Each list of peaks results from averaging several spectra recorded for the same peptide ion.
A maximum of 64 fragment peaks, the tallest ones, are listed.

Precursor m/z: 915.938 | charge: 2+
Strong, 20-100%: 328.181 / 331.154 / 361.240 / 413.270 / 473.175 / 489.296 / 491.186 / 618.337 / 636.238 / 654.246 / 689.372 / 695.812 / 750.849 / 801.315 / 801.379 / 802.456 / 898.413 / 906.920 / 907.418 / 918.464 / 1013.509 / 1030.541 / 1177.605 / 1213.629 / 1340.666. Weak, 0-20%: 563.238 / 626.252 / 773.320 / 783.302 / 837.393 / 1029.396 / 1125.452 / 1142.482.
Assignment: TGATC[+57.0215]YFNNLAEQTIK
Probability: 99%
Monoisotopic mass: 1829.8618 Da
Bond coverage: 10 of 15
Stretches of unproven order: T1-A3, T14-K16
Fragment matches: 361.24 is y3; 489.30 is y4; 618.34 is y5; 689.37 is y6; 802.46 is y7; 1030.54 is y9; 1177.61 is y10; 1340.67 is y11; 750.85 is y12++; 801.38 is y13++; 331.15 is b4; 491.19 is b5; 654.25 is b6; 801.32 is b7; 1029.40 is b9; 1142.48 is b10; 1013.51 is y9-NH3; 473.18 is b5-H2O; 636.24 is b6-H2O; 783.30 is b7-H2O; 1125.45 is b10-NH3; 626.25 is a6; 773.32 is a7; 906.92 is precursor-H2O++; 907.42 is precursor-NH3++

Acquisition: Sample: Zea mays. Peptides were fragmented with CID.